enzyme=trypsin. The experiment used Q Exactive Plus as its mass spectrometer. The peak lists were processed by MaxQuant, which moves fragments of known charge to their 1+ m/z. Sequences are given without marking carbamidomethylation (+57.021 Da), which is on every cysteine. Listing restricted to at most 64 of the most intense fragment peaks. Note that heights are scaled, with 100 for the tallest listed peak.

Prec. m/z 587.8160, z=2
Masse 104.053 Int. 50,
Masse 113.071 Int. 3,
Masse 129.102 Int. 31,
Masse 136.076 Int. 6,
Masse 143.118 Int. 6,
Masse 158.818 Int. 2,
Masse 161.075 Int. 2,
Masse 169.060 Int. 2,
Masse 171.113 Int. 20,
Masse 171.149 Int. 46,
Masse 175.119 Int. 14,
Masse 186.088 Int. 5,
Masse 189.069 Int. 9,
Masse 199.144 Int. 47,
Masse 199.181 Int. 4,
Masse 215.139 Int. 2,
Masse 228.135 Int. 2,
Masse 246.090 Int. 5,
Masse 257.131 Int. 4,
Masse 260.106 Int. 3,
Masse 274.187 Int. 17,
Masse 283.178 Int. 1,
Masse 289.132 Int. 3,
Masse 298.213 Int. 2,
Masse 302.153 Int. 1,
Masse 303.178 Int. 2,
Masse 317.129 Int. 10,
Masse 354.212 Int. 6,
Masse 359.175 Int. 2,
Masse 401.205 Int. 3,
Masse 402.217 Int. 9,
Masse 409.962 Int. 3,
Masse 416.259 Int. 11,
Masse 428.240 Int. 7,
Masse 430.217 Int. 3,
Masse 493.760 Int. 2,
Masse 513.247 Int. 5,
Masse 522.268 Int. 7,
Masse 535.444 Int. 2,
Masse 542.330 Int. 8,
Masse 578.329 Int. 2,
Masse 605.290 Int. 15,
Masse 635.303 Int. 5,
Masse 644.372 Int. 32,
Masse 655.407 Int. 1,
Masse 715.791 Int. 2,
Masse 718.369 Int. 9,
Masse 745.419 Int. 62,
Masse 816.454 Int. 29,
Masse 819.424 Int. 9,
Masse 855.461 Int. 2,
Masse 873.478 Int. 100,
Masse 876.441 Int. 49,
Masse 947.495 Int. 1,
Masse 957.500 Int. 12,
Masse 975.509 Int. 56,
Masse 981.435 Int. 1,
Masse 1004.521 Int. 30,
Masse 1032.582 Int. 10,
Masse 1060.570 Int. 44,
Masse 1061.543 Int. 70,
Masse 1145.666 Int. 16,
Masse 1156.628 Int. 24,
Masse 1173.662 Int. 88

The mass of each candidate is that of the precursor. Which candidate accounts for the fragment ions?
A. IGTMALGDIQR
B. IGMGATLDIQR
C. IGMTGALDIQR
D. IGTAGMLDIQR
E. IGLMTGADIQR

B: IGMGATLDIQR. Series b and y, matched ions: 6 for A, 13 for B, 9 for C, 7 for D and 6 for E.

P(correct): 99%
Interpreted peaks: Imm-M (104.053), a2 (143.118), internal-GM-CO (161.075), b2 (171.113), y1 (175.119), internal-GM (189.069), internal-TL (215.139), internal-GMG (246.090), internal-MGA (260.106), b3 (302.153), y2 (303.178), internal-GMGA (317.129), b4 (359.175), internal-ATLD (401.205), a5 (402.217), y3 (416.259), y8-H2O++ (428.240), b5 (430.217), y9-H2O++ (493.760), b6-H2O (513.247), y10-H2O++ (522.268), y5 (644.372), y6 (745.419), y7 (816.454), y8-H2O (855.461), y8 (873.478), y9 (1004.521), y10 (1061.543)